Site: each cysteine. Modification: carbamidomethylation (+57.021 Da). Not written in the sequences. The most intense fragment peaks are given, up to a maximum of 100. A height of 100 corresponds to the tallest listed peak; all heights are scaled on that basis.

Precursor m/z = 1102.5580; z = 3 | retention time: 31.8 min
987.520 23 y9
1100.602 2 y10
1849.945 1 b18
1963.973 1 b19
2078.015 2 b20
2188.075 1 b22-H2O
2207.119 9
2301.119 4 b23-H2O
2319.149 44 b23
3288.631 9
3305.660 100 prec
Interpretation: LSDPLPRPYPNDEAAAAANNGAIPPDLSLM(+15.99)AK
Confidence: low

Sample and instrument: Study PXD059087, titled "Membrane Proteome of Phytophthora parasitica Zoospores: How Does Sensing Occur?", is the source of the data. Sample: Phytophthora nicotianae. The sample: material: zoospore flagella membrane fraction; time: zoospore stage; medium: V8 liquid medium, then 2% water agar for 7 days, zoospores released in water; extract: membrane-enriched (Mem-PER), SDS-PAGE gel band in-gel tryptic digest. Protease for the digest: trypsin. These spectra were measured on timsTOF Pro.